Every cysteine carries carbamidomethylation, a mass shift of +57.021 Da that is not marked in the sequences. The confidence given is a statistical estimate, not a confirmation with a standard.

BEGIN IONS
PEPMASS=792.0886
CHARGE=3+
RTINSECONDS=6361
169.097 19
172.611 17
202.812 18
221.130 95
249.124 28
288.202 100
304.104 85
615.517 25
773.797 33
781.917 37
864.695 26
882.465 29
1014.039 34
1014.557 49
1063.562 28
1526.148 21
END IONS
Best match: TFVTYTVYVSMIALERPDLR
Assignment confidence: 0.60
Precursor neutral mass: 2373.244 Da
Peaks accounted for: 221.13 a2, 249.12 b2, 288.20 y2, 781.92 y13^2+, 1014.04 y17^2+, 1063.56 y18^2+

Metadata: Species sampled: Homo sapiens. Recorded for this sample: strain: SGBS; material: differentiating adipocytes (cells); treatment: adipogenic differentiation; extract: acetyl-lysine immunoaffinity enriched peptides. Proteins were subjected to digestion with trypsin. Source instrument: Q Exactive HF.